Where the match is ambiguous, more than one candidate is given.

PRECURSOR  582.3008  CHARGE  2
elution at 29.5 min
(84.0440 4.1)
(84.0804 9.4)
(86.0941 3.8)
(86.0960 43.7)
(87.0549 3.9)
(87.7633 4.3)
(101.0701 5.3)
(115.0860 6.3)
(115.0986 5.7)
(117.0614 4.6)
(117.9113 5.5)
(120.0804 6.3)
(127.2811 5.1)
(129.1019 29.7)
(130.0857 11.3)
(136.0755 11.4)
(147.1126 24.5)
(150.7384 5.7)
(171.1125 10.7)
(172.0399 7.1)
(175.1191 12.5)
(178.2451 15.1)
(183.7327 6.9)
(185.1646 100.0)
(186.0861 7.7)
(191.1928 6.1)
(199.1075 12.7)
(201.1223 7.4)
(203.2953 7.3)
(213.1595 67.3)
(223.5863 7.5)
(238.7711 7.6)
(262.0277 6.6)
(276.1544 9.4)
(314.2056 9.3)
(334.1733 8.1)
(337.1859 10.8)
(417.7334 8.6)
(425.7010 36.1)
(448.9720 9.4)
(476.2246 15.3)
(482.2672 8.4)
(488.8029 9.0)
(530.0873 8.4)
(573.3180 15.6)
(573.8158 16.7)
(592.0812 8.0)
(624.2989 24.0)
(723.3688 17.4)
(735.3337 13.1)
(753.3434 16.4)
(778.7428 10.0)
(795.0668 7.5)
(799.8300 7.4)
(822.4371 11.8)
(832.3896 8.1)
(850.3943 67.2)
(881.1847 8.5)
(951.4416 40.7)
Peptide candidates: {"IVTPEGTEW(kyn)K": "highly likely"}
Mods: oxidation to kynurenine on W9 | Chemical formula: C52H82N12O18 | Calculated monoisotopic mass: 1162.5870 Da | Error: +0.0 ppm | Share of listed intensity explained: 64% | Bond coverage: 6 of 9 | Protein: 50S ribosomal protein L7/L12 (CUB97_02415, A0A2M8MB88) | Location: 230-239 | Taxon: Prevotella intermedia | Neutral mass: 1162.587 Da
Fragment matches: imm. E-H2O (84.04) | imm. K-NH3 (84.08) | imm. L/I (86.10) | y1-H2O (129.10) | y1-NH3 (130.09) | y1 (147.11) | int TP-CO (171.11) | a2 (185.16) | int TP (199.11) | int VT (201.12) | b2 (213.16) | b3 (314.21) | y2 (337.19) | y7^2+ (425.70) | y8^2+ (476.22) | y5 (624.30) | y6-H2O (735.33) | y6 (753.34) | y7-H2O (832.39) | y7 (850.39) | y8 (951.44)

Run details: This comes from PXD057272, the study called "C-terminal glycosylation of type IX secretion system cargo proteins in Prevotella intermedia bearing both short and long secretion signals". Taxonomy: Prevotella intermedia ATCC 25611 = DSM 20706. Experimental condition: strain: ATCC 25611; medium: brain-heart infusion and tryptic soy broth with hemin, vitamin K and cysteine; time: 24 h growth. Cleaved with trypsin. Analysis was carried out on Orbitrap Fusion Lumos.